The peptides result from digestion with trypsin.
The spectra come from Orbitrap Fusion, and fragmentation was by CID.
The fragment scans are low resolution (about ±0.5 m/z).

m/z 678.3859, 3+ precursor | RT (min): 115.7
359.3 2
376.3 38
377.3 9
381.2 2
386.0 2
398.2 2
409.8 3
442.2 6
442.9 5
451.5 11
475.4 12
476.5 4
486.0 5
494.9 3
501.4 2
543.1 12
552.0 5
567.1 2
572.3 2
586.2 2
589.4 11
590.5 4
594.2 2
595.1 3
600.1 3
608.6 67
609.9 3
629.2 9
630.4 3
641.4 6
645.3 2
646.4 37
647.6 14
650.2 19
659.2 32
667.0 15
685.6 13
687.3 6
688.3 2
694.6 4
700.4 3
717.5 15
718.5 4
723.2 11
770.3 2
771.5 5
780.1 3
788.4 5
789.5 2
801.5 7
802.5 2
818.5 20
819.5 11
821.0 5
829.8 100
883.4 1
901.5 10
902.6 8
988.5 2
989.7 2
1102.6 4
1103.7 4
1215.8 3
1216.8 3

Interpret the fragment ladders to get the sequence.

The precursor ion at m/z 678.3859 carries charge 3+, so its neutral mass is 2032.136 Da.

y-ion ladder, read starting at the C-terminus, from H2O plus a proton (19.018):
y1 376.3: +357.3 = K(+229.16)
y2 475.4: +99.1 = V
y3 589.4: +114.0 = N
y4 646.4: +57.0 = G
y5 717.5: +71.1 = A
y6 818.5: +101.0 = T
Between the last y ion and the whole peptide (MH+): 1214.6 = an unassigned stretch

The b series goes from the N-terminus, and its starting value is a proton (1.007):
b? 501.4: +500.4 = a mass that would fit D + R, after taking off the terminal +229.16
b? 687.3: +185.9 = W
b? 788.4: +101.1 = T
b? 901.5: +113.1 = L/I
b? 988.5: +87.0 = S
b? 1102.6: +114.1 = N
b? 1215.8: +113.2 = L/I

Putting the steps together: [500.4 Da]WTLSNLTAGNVK[TMT6plex]. This is not a full sequence. I and L are not distinguished.

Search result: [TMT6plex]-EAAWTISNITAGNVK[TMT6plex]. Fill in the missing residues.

500.4: [TMT6plex]-EAA, 500.280 by calculation
Calculated mass 2032.136 Da; observed 2032.136 Da.

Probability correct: 0.99
Annotation: 376.3: y1, 377.3: y1 isotope, 409.8: y6(2+), 451.5: b6(2+), 475.4: y2, 476.5: y2 isotope, 494.9: b7(2+), 501.4: b3, 543.1: b8-H2O(2+), 589.4: y3, 590.5: y3 isotope, 608.6: b9(2+), 646.4: y4, 647.6: y4 isotope, 659.2: b10(2+), 685.6: b11-H2O(2+), 687.3: b4, 688.3: b4 isotope, 700.4: y5-NH3, 717.5: y5, 718.5: y5 isotope, 723.2: b12(2+), 780.1: b13(2+), 788.4: b5, 789.5: b5 isotope, 801.5: y6-NH3, 818.5: y6, 819.5: y6 isotope, 829.8: b14(2+), 901.5: b6, 988.5: b7, 989.7: b7 isotope, 1102.6: b8, 1215.8: b9